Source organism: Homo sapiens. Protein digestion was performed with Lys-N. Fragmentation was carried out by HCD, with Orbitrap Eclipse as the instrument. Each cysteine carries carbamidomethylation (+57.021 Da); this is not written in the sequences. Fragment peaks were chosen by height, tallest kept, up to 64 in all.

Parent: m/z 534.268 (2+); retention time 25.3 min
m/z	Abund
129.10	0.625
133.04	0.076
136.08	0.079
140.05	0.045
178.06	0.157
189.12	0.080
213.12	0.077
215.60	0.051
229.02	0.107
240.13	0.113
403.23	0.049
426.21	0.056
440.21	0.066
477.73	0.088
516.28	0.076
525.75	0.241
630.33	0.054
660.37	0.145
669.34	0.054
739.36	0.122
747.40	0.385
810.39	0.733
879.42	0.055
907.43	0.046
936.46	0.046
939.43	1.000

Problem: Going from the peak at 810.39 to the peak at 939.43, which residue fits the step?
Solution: gap=129.04; residue=glutamate (E); residue mass=129.04

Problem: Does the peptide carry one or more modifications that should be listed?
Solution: Negative.

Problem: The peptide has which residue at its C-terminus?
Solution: L/I, that is, leucine or isoleucine.

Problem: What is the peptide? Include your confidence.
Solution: {"KEACRAYGL": 0.99}

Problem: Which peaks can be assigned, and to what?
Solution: 133.04 is immonium C(cam), 136.08 is immonium Y, 189.12 is y2, 240.13 is b2-H2O, 440.21 is b7++, 525.75 is p-NH3++, 739.36 is y6, 810.39 is y7, 879.42 is b7, 939.43 is y8

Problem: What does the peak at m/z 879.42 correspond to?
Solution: Assignment for m/z 879.42: b7, i.e. the first 7 residues (KEACRAY), charge 1+.

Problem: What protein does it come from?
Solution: X-ray repair cross-complementing protein 6 (XRCC6, P12956), residues 582 to 590.

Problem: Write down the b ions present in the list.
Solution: b7.

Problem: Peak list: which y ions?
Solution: y2, y6, y7 and y8.